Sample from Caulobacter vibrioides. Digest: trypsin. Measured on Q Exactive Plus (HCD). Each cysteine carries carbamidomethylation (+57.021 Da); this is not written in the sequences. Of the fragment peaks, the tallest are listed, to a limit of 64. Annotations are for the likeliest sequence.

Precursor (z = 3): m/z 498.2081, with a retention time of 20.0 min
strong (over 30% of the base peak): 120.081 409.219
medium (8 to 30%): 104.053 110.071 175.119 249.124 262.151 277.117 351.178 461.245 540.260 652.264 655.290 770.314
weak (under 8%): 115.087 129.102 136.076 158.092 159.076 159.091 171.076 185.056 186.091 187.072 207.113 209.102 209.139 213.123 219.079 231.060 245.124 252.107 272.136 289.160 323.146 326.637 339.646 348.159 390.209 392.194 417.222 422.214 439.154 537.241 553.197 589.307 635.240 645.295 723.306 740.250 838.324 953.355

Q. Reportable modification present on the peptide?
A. No.

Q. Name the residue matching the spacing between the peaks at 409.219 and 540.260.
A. Gap 131.041: methionine (M), residue mass 131.040.

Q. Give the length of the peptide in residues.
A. The peptide has 13 residues.

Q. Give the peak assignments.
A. y1 +R at 175.119 | y2 +S at 262.151 | y3 +F at 409.219 | y4 +M at 540.260 | y5 +D at 655.290 | y6 +D at 770.314 | b3 +VNH at 351.178 | b4 +A at 422.214 | b5 +D at 537.241 | b6 +D at 652.264 | b6^2 at 326.637 | b7 +A at 723.306 | b9 +DD at 953.355 | y1-17 at 158.092 | y2-17 at 245.124 | y3-17 at 392.194 | b6-17 at 635.240 | internal AD-28 at 159.076 | internal AD at 187.072 | internal HA at 209.102 | internal DD at 231.060 | internal NH at 252.107 | internal NHA at 323.146 | internal HADD at 439.154 | imm(M) at 104.053 | imm(H) at 110.071 | imm(F) at 120.081

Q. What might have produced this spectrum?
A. {"VNHADDADDMFSR": "very high, 99%"}

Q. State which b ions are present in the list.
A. b3, b4, b5, b6, b7 and b9.